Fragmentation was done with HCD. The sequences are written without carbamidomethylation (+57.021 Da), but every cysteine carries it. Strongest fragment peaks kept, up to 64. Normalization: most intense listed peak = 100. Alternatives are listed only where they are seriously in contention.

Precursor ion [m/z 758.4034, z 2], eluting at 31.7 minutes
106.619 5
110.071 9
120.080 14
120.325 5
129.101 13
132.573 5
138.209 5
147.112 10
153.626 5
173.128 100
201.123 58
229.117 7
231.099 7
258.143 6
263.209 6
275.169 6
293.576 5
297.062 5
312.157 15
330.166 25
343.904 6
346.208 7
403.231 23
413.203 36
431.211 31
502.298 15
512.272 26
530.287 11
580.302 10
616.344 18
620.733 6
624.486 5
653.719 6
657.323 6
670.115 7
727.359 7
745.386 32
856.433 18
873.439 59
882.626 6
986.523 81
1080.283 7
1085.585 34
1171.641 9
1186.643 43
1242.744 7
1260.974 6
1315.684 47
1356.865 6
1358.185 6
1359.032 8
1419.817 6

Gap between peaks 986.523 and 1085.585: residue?
The two peaks differ by 99.062; this matches valine (V), residue mass 99.068.

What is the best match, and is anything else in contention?
TVETVIQENVGAQK
Probability: 0.99

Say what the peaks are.
a2: 173.128
y9: 986.523
y8: 873.439
b2: 201.123
y12: 1315.684
y11: 1186.643
b4-H2O: 413.203
y10: 1085.585
y7: 745.386
b4: 431.211
b5-H2O: 512.272
b3: 330.166
y4: 403.231
y6: 616.344
y8-NH3: 856.433
y5: 502.298
b3-H2O: 312.157
y1-H2O: 129.101
b5: 530.287
y1: 147.112
y7-H2O: 727.359
y3: 346.208
internal VE: 229.117
internal ET: 231.099
y2-NH3: 258.143
y2: 275.169

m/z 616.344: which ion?
Assignment for m/z 616.344: y6, i.e. the last 6 residues (NVGAQK), charge 1+.